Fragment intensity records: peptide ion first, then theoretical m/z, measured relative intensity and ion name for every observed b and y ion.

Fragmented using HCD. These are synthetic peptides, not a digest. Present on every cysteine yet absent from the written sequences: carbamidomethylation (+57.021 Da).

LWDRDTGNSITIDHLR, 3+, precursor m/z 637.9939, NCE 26
{175.119, 7} y1
{213.135, 2} y3^2
{270.648, 1} y4^2
{288.203, 2} y2
{327.190, 6} y5^2
{377.714, 26} y6^2
{425.262, 14} y3
{434.256, 5} y7^2
{477.772, 5} y8^2
{479.723, 7} b8^2
{523.239, 22} b9^2
{540.289, 21} y4
{571.299, 2} b4
{579.781, 2} b10^2
{630.304, 11} b11^2
{653.373, 27} y5
{686.326, 2} b5
{754.421, 100} y6
{787.373, 2} b6
{806.906, 13} y14^2
{844.395, 6} b7
{867.505, 10} y7
{869.431, 2} b15^2
{899.945, 12} y15^2
{954.537, 5} y8
{958.438, 10} b8
{1045.470, 33} b9
{1158.554, 8} b10
{1259.601, 2} b11

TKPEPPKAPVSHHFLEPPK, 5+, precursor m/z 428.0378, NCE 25
{147.113, 21} y1
{171.113, 19} y3^2
{230.150, 7} b2
{244.166, 32} y2
{283.832, 5} b8^3
{316.183, 18} b9^3
{327.203, 8} b3
{341.218, 100} y3
{349.206, 12} b10^3
{389.727, 16} b7^2
{423.903, 9} b12^3
{425.245, 15} b8^2
{429.900, 26} y11^3
{434.240, 16} y7^2
{453.579, 5} y12^3
{469.589, 63} b13^3
{470.261, 30} y4
{502.769, 11} y8^2
{518.612, 38} b14^3
{528.628, 12} y14^3
{546.285, 58} y9^2
{553.298, 11} b5
{556.307, 27} b15^3
{583.345, 12} y5
{595.819, 12} y10^2
{599.321, 28} b16^3
{603.993, 11} y16^3
{635.351, 18} b12^2
{644.346, 10} y11^2
{730.413, 8} y6
{867.472, 9} y7

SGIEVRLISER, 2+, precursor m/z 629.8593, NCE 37
{145.061, 6} b2
{175.119, 100} y1
{258.145, 28} b3
{304.162, 6} y2
{321.682, 2} b6^2
{378.224, 1} b7^2
{387.187, 23} b4
{387.235, 4} y6^2
{391.194, 23} y3
{436.769, 88} y7^2
{478.282, 1} b9^2
{486.256, 5} b5
{501.291, 4} y8^2
{504.278, 21} y4
{557.833, 3} y9^2
{586.343, 3} y10^2
{617.362, 41} y5
{642.357, 17} b6
{755.441, 11} b7
{773.463, 1} y6
{868.525, 12} b8
{872.531, 1} y7
{955.557, 7} b9
{1001.574, 1} y8
{1084.600, 22} b10

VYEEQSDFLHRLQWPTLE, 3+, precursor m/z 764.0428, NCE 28
{148.060, 62} y1
{261.145, 50} y2
{263.139, 72} b2
{362.192, 4} y3
{392.182, 13} b3
{459.245, 100} y4
{521.224, 4} b4
{590.317, 3} y9^2
{645.324, 35} y5
{702.831, 9} b11^2
{759.373, 3} b12^2
{777.907, 3} y12^2
{821.423, 6} y13^2
{823.402, 41} b13^2
{851.342, 3} b7
{885.452, 18} y14^2
{886.467, 10} y7
{916.442, 34} b14^2
{949.973, 27} y15^2
{964.968, 4} b15^2
{1014.495, 87} y16^2
{1015.492, 85} b16^2
{1042.568, 16} y8
{1072.034, 3} b17^2
{1096.026, 32} y17^2
{1179.627, 17} y9
{1248.553, 4} b10
{1292.711, 5} y10
{1439.779, 3} y11